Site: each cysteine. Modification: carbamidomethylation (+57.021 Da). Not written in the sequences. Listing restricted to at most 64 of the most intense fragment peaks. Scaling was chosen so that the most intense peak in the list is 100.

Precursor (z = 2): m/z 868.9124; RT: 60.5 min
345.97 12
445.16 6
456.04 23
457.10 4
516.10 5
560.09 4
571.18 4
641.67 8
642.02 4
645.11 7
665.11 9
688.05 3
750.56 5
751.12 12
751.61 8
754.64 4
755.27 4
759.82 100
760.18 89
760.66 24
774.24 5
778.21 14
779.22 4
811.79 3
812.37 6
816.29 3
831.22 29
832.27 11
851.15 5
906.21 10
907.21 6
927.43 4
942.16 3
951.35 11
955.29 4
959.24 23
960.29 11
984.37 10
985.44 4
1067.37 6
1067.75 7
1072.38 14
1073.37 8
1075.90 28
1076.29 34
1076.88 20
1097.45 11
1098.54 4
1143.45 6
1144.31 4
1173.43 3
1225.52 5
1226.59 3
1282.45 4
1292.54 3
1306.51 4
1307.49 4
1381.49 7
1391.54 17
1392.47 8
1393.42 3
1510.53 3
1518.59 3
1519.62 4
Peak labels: 345.97 (y3+), 445.16 (y4+), 516.10 (y5+), 645.11 (y6+), 665.11 (b6+), 759.82 (y14++), 774.24 (y7+), 778.21 (b7+), 779.22 (b7+ 13C), 831.22 (y8+), 832.27 (y8+ 13C), 906.21 (b8+), 907.21 (b8+ 13C), 959.24 (y9+), 960.29 (y9+ 13C), 1072.38 (y10+), 1073.37 (y10+ 13C), 1143.45 (y11+), 1144.31 (y11+ 13C), 1292.54 (b12+), 1306.51 (y12+), 1391.54 (b13+), 1392.47 (b13+ 13C), 1518.59 (y14+), 1519.62 (y14+ 13C)
ID: AFPDYAIQGEEAVGNR
Probability correct: 99%
Modifications: none; Molecular formula: C76H113N21O26; Cleavages seen: 11 of 15; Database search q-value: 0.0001; Neutral mass: 1735.810 Da; Residues the ladder does not order: A1-F2, P3-D4, G14-R16

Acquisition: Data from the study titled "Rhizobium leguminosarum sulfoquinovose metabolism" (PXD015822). The sample was sourced from Rhizobium cf. leguminosarum. Experimental condition: material: whole cell lysate; treatment: sulfoquinovose. The peptides come from proteins digested with trypsin. Acquisition details: instrument LTQ Orbitrap Elite, fragmentation CID. Fragment masses are of low resolution, good to about 0.5 m/z.